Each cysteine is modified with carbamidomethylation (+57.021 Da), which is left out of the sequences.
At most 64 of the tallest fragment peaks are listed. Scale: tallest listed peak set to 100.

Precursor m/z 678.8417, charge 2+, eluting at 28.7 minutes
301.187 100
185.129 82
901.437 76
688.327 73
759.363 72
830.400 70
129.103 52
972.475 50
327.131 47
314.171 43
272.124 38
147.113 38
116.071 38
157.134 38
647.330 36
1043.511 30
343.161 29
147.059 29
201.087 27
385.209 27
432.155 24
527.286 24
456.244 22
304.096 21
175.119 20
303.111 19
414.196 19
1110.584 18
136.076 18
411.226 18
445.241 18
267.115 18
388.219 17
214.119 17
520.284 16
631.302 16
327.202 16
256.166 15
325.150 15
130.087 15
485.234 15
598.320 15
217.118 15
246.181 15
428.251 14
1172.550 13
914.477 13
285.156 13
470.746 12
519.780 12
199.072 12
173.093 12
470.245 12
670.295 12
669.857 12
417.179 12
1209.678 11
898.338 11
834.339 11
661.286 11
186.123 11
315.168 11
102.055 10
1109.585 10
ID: LAEAAAAAGGEGSPGK 0.99
PTMs: none
Formula: C56H93N17O22
Calculated mass: 1355.6681 Da
Share of listed intensity explained: 64%
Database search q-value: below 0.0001
Protein: CS domain-containing protein (Esi_0000_0477, D8LBI6)
Position in protein: 17-32
Protein's organism: Ectocarpus siliculosus
Neutral mass: 1355.669 Da
Order not shown by the fragments: L1-A2, G10-E11, P14-G15
Fragment ions: 147.113 (y1); 301.187 (y3); 388.219 (y4); 445.241 (y5); 631.302 (y7); 688.327 (y8); 759.363 (y9); 830.400 (y10); 901.437 (y11); 972.475 (y12); 1043.511 (y13); 1172.550 (y14); 185.129 (b2); 314.171 (b3); 385.209 (b4); 456.244 (b5); 527.286 (b6); 598.320 (b7); 129.103 (y1-H2O); 130.087 (y1-NH3); 186.123 (y2-H2O); 157.134 (a2); 428.251 (a5); 173.093 (int AE-CO); 201.087 (int AE); 214.119 (int AAA); 272.124 (int AEA); 285.156 (int AAAA); 343.161 (int AEAA); 102.055 (imm. E)

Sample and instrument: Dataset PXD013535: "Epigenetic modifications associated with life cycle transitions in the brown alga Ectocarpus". The sample analysed here came from Ectocarpus siliculosus. Recorded for this sample: strain: Ec32; material: histones from isolated nuclei; extract: acid-extracted histones, SDS-PAGE gel band, protease digest. Digestion of the proteins employed trypsin. For these measurements the instrument was Q Exactive HF-X and fragmentation was done by HCD.